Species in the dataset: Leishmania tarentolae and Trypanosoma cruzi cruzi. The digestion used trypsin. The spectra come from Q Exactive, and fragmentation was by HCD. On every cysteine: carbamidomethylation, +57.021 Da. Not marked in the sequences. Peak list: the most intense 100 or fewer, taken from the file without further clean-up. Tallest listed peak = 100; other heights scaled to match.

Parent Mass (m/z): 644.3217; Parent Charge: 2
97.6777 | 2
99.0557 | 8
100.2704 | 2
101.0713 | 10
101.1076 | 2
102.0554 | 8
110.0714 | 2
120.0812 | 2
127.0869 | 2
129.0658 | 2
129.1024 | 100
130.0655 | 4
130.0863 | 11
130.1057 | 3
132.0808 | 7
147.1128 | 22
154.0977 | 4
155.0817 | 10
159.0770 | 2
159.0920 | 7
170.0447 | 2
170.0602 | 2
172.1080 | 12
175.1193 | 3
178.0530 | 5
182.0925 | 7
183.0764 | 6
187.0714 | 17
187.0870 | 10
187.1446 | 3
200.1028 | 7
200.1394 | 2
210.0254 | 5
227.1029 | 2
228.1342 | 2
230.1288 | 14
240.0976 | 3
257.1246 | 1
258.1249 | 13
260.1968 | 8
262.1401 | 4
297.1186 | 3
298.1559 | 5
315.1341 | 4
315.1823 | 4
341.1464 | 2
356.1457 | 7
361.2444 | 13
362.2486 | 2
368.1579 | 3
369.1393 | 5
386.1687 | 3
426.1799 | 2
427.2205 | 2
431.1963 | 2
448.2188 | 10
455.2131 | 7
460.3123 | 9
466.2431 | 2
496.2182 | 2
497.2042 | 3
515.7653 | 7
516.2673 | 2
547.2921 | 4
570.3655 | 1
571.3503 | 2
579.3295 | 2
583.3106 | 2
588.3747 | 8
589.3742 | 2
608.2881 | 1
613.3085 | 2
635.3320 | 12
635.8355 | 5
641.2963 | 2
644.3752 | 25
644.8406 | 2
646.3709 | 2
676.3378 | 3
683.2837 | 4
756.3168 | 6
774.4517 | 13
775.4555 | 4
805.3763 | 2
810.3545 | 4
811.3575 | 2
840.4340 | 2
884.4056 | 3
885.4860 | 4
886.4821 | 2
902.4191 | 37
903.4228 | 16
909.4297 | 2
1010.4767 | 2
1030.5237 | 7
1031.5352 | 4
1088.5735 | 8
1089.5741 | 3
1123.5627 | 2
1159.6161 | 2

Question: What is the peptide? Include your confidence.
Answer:
1. AWKPEEVWDK (0.99)

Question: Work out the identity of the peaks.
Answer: 129.1024 y1-H2O, 902.4191 y7, 147.1128 y1, 903.4228 y7 isotope, 230.1288 a2, 258.1249 b2, 130.0863 y1-NH3, 448.2188 y3, 102.0554 E immonium, 455.2131 PEEV internal, 1030.5237 y8, 356.1457 PEE internal, 159.0920 W immonium, 515.7653 y8^2+, 756.3168 PEEVWD internal, 1031.5352 y8 isotope, 262.1401 y2, 547.2921 y4, 130.1057 y1-H2O isotope, 884.4056 y7-H2O, 676.3378 y5, 641.2963 PEEVW internal, 516.2673 y8^2+ isotope, 466.2431 b4-NH3, 805.3763 y6, 431.1963 y3-NH3, 840.4340 b7, 101.1076 K immonium

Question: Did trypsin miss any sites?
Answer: None were missed.

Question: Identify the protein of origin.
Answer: Mitochondrial RNA binding complex 1 subunit (LtaPh_3327400, A0A640KWS6, Leishmania tarentolae), residues 303 to 312.